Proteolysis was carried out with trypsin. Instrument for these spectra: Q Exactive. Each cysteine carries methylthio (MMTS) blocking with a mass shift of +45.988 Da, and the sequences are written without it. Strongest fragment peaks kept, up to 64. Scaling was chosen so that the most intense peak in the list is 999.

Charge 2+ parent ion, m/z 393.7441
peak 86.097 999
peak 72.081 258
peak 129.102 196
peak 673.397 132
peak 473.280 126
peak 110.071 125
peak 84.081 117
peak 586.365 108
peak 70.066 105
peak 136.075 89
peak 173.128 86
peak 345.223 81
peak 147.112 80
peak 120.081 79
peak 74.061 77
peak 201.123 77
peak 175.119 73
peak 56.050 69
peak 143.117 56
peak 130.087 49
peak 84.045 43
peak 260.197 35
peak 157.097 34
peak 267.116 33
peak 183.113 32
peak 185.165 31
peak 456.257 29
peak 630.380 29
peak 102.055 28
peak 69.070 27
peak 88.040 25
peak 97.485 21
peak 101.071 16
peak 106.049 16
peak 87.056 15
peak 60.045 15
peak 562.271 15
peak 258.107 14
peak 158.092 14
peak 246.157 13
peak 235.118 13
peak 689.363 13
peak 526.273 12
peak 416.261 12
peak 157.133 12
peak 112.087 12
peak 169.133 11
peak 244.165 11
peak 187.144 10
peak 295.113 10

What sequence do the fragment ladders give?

Given a precursor m/z of 393.7441 and a charge of 2+, the neutral mass equals 785.474 Da.

The y-ion series, read from the C-terminus, with a start of 19.018 (water plus a proton):
y1 175.119: +156.101 = R
y3 345.223: +170.104 = a gap consistent with A + V, or G + L/I
y4 473.280: +128.057 = Q
y5 586.365: +113.085 = L/I
y6 673.397: +87.032 = S
Difference between MH+ and the last y ion: 113.08 = L/I

Reading, N- to C-terminus: LSLQ<gap 170.104>R (unresolved stretches are given as masses). Any L could be I.

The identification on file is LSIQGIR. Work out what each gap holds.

170.104: GI, 170.106 by calculation
Whole peptide: calculated 785.476 Da, measured 785.474.

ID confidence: firm, 99%
Ion assignments: 60.05 is imm(S), 84.05 is imm(Q-NH3), 86.10 is imm(L/I), 101.07 is imm(Q), 112.09 is imm(R-NH3), 158.09 is y1-NH3, 173.13 is a2, 175.12 is y1, 183.11 is b2-H2O, 201.12 is b2, 345.22 is y3, 456.26 is y4-NH3, 473.28 is y4, 586.37 is y5, 673.40 is y6